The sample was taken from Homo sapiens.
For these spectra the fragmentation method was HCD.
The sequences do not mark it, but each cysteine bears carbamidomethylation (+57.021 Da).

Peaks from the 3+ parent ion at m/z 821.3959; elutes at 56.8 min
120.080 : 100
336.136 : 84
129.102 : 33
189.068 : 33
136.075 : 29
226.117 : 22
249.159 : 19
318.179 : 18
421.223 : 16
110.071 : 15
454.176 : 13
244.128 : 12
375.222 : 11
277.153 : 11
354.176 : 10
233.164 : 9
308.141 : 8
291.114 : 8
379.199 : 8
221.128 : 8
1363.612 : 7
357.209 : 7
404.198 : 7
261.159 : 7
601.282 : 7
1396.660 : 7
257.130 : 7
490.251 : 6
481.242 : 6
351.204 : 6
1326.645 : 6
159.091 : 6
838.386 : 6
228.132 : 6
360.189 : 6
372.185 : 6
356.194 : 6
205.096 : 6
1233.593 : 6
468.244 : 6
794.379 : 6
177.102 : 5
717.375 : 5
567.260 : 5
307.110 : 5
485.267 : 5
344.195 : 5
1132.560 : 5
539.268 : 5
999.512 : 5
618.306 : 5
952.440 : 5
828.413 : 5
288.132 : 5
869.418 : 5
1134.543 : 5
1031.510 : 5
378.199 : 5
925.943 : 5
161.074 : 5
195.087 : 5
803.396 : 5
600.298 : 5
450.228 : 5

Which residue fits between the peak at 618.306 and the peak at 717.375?
The gap amounts to 99.069; the matching residue is valine (V) at residue mass 99.068.

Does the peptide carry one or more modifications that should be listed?
No, none.

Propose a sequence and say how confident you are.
{"MGFLYLTFYGHTWQVQDKID": "confident"}

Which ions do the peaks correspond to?
m/z 120.080: F immonium
m/z 336.136: b3
m/z 189.068: b2
m/z 136.075: Y immonium
m/z 249.159: internal-LY-CO
m/z 318.179: internal-GFL
m/z 110.071: H immonium
m/z 244.128: internal-DK
m/z 375.222: y3
m/z 277.153: internal-LY
m/z 233.164: internal-FL-CO
m/z 308.141: a3
m/z 357.209: y3-H2O
m/z 261.159: internal-FL
m/z 601.282: y5-NH3
m/z 490.251: y4
m/z 481.242: internal-GFLY
m/z 1326.645: y11
m/z 159.091: W immonium
m/z 228.132: internal-QV
m/z 360.189: internal-YLT-H2O
m/z 372.185: internal-QDK
m/z 356.194: internal-QVQ
m/z 205.096: internal-GF
m/z 177.102: internal-GF-CO
m/z 717.375: y6
m/z 485.267: internal-QDKI
m/z 1132.560: y9
m/z 618.306: y5
m/z 828.413: y7-NH3
m/z 288.132: internal-TW
m/z 869.418: y14 2+
m/z 1031.510: y8
m/z 378.199: internal-YLT
m/z 161.074: a2
m/z 195.087: internal-GH
m/z 600.298: y5-H2O

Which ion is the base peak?
m/z 120.080, ion F immonium, the immonium ion of phenylalanine.

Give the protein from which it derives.
Gamma-butyrobetaine dioxygenase (BBOX1, O75936), residues 169 to 188.

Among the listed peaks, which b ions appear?
b2 and b3.